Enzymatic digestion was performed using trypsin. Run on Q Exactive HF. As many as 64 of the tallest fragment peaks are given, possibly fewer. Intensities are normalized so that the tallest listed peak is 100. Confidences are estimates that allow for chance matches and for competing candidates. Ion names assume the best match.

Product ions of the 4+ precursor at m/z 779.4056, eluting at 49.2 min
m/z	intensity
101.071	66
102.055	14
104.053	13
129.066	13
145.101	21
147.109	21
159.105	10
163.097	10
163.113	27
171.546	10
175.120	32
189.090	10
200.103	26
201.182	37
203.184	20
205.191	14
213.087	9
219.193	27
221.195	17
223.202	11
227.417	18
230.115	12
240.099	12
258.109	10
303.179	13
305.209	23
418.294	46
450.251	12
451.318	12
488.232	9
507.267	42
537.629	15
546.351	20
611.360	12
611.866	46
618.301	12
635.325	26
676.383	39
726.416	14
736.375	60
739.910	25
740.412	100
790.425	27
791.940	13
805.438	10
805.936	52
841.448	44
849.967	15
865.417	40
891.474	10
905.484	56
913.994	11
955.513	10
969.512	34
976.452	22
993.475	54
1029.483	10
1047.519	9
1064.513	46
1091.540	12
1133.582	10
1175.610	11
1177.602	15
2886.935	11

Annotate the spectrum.
101.071 is imm. Q, 102.055 is imm. E, 104.053 is imm. M, 175.120 is y1, 200.103 is int. AQ, 230.115 is int. TQ, 240.099 is int. QE-H2O, 258.109 is int. QE, 303.179 is y2, 418.294 is b1, 450.251 is y3, 488.232 is y8-H2O 2+, 507.267 is y4, 546.351 is b2, 611.866 is b5 2+, 618.301 is y5-NH3, 635.325 is y5, 676.383 is b6 2+, 736.375 is y6, 740.412 is b7 2+, 790.425 is b4, 805.438 is int. QEDK[+304.2054], 805.936 is b8 2+, 841.448 is b9 2+, 865.417 is y7, 905.484 is b10 2+, 969.512 is b11 2+, 976.452 is y8-NH3, 993.475 is y8, 1064.513 is y9, 1177.602 is y10

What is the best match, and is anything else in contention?
1. [+304.2054]-LQEDK[+304.2054]EQMAQQLAQETQGFQR (prob. 0.99)

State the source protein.
Plectin (PLEC, A0A452FMX3), residues 1951 to 1971.

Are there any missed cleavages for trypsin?
1, after K5.

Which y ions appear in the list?
y1, y2, y3, y4, y5, y6, y7, y8, y9 and y10.